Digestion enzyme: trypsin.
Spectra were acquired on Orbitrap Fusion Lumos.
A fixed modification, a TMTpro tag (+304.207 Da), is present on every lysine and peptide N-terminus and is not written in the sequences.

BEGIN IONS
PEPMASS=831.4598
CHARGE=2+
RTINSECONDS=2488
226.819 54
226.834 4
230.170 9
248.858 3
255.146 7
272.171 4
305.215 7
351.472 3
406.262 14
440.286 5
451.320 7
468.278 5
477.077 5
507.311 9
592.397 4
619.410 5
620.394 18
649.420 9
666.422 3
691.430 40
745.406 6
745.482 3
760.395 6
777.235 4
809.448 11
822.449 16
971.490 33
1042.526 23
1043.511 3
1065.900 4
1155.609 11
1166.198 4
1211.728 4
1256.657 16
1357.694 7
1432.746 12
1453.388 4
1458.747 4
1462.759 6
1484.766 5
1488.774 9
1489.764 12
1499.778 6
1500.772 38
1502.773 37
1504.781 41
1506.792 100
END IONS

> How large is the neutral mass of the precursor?
By the relation M = (m/z − 1.00728) × 2, M is 1660.905 Da.

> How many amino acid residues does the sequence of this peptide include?
Length: 13 residues.

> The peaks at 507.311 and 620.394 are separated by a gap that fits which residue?
The residue matching the gap of 113.083 is leucine or isoleucine (L/I), residue mass 113.084.

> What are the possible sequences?
TTLAPNTQTASPR - 99%

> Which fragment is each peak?
272.171: y2
760.395: y7
971.490: y9
1042.526: y10
1155.609: y11
1256.657: y12
406.262: b1
507.311: b2
620.394: b3
691.430: b4
255.146: y2-NH3
592.397: a3
822.449: prec-H2O++
305.215: whole tag

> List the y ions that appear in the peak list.
y2, y7, y9, y10, y11 and y12.